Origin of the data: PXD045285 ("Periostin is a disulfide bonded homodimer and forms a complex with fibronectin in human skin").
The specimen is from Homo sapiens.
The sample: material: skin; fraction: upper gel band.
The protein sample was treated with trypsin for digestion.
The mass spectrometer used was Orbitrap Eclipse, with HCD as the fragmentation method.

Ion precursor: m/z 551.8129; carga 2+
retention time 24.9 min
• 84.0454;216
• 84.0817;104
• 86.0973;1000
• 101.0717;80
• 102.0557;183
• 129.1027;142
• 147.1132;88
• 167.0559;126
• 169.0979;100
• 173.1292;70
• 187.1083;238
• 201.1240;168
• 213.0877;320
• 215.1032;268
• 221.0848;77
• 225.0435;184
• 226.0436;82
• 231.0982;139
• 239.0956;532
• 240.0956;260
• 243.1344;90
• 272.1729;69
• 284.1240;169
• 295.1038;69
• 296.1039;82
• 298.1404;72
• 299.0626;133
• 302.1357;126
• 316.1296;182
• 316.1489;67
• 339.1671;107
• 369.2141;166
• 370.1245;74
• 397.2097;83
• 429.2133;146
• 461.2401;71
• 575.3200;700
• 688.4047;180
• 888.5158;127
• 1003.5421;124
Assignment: VDSLIPW[+31.9898]IK (probable, 85%); another sequence or form (unlikely, 15%)
Modified residues: dioxidation on W7
Elemental formula: C52H83N11O15
Calculated monoisotopic mass: 1101.6070 Da
Precursor mass error: +3.8 ppm
Matched intensity: 57%
Bond coverage: 6 of 8
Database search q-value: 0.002
Protein: Microtubule-actin cross-linking factor 1, isoforms 1/2/3/4/5 (MACF1, Q9UPN3)
Taxon: Homo sapiens
Precursor neutral mass: 1101.611 Da
Ions assigned: 86.0973 imm. L/I | 575.3200 y4+ | 215.1032 b2+ | 187.1083 a2+ | 316.1296 internal-PW[+31.9898] | 688.4047 y5+ | 284.1240 b3-H2O+ | 201.1240 internal-SL | 429.2133 internal-IPW[+31.9898] | 129.1027 y1-H2O+ | 888.5158 y7+ | 302.1357 b3+ | 1003.5421 y8+ | 84.0817 imm. K-NH3 | 147.1132 y1+ | 397.2097 b4-H2O+ | 298.1404 internal-DSL-H2O | 461.2401 y3-NH3+ | 173.1292 internal-SL-CO | 316.1489 internal-DSL